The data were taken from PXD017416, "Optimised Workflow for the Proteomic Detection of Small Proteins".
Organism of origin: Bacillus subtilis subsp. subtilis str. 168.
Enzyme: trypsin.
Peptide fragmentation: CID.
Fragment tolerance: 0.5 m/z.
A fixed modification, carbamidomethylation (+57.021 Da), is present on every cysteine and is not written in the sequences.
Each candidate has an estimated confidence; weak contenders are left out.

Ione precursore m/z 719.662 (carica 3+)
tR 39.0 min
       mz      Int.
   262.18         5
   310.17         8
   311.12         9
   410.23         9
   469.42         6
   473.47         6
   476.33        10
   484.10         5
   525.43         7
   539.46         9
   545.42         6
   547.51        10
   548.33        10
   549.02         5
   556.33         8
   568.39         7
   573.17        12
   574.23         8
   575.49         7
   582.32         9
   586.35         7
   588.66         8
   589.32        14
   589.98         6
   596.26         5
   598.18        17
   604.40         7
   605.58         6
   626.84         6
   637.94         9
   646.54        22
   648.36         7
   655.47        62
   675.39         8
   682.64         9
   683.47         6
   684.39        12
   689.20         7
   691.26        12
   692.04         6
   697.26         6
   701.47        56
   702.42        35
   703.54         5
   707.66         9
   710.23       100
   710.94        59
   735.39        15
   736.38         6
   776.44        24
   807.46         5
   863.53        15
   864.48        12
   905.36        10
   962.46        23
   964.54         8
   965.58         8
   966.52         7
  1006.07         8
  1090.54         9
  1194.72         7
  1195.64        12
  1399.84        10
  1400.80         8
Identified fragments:
  604.40 y5
  776.44 y7
  905.36 y8
  962.46 y9
  1090.54 y11
  710.23 y14^2
  1195.64 b13
  598.18 b13^2
  626.84 b14^2
  691.26 b15^2
  1006.07 b21^2
  586.35 y5-H2O
  525.43 b11-H2O^2
  589.32 b13-H2O^2
  682.64 b15-H2O^2
  710.94 b16-H2O^2
Best match: GSVVHSGDNLTGAGEGDDENVK
Assignment confidence: 90%
Monoisotopic mass: 2155.9618 Da; Explained intensity: 38%; Cleavages seen: 7 of 21; Protein match: General stress protein 16U (yceD, P80875); Taxon: Bacillus subtilis; Precursor neutral mass: 2155.964 Da; Termini: one end was not made by the enzyme; Order not fixed by the main ion series: G1-D8, N9-T11, G12-A13, G16-D17, D18-V21